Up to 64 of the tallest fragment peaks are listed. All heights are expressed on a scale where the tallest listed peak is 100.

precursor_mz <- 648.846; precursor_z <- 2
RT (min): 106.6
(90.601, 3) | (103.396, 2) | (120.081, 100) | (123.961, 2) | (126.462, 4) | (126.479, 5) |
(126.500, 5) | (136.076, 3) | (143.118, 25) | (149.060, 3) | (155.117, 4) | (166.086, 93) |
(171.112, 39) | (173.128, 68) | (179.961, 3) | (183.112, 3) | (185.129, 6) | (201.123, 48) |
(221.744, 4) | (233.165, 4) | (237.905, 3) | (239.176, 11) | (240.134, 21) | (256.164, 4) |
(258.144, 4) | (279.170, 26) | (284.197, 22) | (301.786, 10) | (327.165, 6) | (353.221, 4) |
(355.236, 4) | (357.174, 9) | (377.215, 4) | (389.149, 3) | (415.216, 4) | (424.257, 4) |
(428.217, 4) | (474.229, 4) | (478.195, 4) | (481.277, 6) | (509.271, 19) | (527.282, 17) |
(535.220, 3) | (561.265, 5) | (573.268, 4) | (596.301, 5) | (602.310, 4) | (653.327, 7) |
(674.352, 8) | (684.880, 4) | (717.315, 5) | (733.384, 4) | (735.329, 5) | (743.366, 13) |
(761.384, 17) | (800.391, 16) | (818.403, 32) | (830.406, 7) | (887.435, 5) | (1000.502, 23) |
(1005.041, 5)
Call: VALAGDFSGISLF (99%)
Elemental formula: C61H93N13O18; Theoretical neutral mass: 1295.6762 Da; Organism: Sordaria macrospora; Residues whose order the peaks leave open: V1-A2, G5-D6, I10-S11
Peak identities:
immonium F: 120.081
y1: 166.086
internal IS-CO: 173.128
internal IS: 201.123
b2: 171.112
b9: 818.403
y2: 279.170
a2: 143.118
b11-H2O: 1000.502
b3: 284.197
internal SGI-H2O: 240.134
b6-H2O: 509.271
b8: 761.384
b6: 527.282
b9-H2O: 800.391
b8-H2O: 743.366
internal LAGD: 357.174
b7: 674.352
internal AL: 185.129
internal SGI: 258.144
b4: 355.236
a8: 733.384
internal ALA: 256.164
internal IS-H2O: 183.112

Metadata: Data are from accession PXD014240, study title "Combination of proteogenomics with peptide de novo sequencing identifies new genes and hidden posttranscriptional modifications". Species of origin: Sordaria macrospora. The sample: strain: R19027 (wild type); genotype: wild type; genome: PRJNA391581; material: mycelium; time: 7 days; medium: BMM liquid medium; method: trypsin digestion, pH 8. Proteolysis was carried out with trypsin.